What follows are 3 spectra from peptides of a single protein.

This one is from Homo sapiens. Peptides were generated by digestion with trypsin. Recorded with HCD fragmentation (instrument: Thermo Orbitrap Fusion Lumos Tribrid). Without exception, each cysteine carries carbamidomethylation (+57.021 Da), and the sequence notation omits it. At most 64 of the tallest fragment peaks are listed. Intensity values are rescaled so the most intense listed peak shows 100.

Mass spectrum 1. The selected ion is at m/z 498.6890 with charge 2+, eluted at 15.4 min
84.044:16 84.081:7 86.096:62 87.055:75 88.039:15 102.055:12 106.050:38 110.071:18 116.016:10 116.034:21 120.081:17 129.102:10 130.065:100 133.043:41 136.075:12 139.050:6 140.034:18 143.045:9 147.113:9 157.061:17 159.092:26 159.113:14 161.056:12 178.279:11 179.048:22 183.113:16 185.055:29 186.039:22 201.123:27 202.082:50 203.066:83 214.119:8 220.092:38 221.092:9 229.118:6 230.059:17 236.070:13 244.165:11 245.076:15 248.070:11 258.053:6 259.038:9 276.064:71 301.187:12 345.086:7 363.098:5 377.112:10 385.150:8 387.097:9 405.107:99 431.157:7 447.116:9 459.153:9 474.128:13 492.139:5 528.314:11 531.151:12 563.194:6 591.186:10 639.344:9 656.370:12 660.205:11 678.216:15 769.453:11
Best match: CDEWSVNS
ID confidence: 0.99
Ion assignments: 106.050 is y_1, 220.092 is y_2, 276.064 is b_2, 405.107 is b_3, 591.186 is b_4, 678.216 is b_5, 88.039 is y_1-18, 202.082 is y_2-18, 203.066 is y_2-17, 258.053 is b_2-18, 387.097 is b_3-18, 660.205 is b_5-18, 133.043 is a_1, 248.070 is a_2, 377.112 is a_3, 563.194 is a_4, 214.119 is int VN, 245.076 is int DE, 431.157 is int DEW, 84.044 is imm. E-18, 87.055 is imm. N, 102.055 is imm. E, 159.092 is imm. W

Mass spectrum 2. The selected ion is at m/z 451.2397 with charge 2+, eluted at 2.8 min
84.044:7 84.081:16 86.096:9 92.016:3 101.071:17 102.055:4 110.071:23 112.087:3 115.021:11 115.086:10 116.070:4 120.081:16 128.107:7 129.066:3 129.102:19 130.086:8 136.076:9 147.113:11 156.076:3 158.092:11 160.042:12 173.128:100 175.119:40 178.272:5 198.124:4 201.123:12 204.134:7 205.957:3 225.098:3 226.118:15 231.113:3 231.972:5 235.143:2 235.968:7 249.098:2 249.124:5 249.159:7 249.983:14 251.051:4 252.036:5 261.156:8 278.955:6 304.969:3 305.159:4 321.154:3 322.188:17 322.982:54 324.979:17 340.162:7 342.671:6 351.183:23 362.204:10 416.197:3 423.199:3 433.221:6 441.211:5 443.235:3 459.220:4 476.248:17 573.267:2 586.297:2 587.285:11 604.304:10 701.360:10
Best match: TVPQNTGGK
ID confidence: 0.99
Ion assignments: 147.113 is y_1, 204.134 is y_2, 261.156 is y_3, 362.204 is y_4, 476.248 is y_5, 604.304 is y_6, 701.360 is y_7, 351.183 is y_7(2+), 201.123 is b_2, 129.102 is y_1-18, 130.086 is y_1-17, 459.220 is y_5-17, 586.297 is y_6-18, 587.285 is y_6-17, 342.671 is y_7-17(2+), 173.128 is a_2, 340.162 is int PQN, 441.211 is int PQNT, 84.044 is imm. Q-17, 84.081 is imm. K-17, 101.071 is imm. Q

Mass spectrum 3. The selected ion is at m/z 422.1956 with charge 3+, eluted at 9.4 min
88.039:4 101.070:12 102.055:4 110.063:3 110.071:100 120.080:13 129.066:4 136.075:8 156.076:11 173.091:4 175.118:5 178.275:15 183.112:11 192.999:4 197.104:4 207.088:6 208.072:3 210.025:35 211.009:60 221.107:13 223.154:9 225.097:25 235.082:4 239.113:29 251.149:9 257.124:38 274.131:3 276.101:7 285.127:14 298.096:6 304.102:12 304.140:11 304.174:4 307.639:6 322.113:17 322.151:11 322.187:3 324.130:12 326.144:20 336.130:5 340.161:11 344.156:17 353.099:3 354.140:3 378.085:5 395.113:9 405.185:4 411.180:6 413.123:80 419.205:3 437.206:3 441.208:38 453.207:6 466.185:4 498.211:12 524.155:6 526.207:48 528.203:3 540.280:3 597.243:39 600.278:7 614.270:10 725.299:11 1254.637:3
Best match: DCHLAQVPSHT
ID confidence: 0.99
Ion assignments: 257.124 is y_2, 129.066 is y_2(2+), 344.156 is y_3, 441.208 is y_4, 221.107 is y_4(2+), 540.280 is y_5, 413.123 is b_3, 526.207 is b_4, 597.243 is b_5, 725.299 is b_6, 102.055 is y_1-18, 239.113 is y_2-18, 326.144 is y_3-18, 395.113 is b_3-18, 88.039 is a_1, 498.211 is a_4, 197.104 is int SH-28, 207.088 is int SH-18, 223.154 is int HL-28, 225.097 is int SH, 251.149 is int HL, 298.096 is int CH, 304.140 is int PSH-18, 322.151 is int PSH, 322.187 is int HLA, 411.180 is int CHL, 101.070 is imm. Q, 110.071 is imm. H

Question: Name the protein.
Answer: Serotransferrin (TF, P02787).

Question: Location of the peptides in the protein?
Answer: DCHLAQVPSHT (259-269), CDEWSVNS (374-381), TVPQNTGGK (556-564).

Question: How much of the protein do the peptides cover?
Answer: 28 of 698 residues (4%).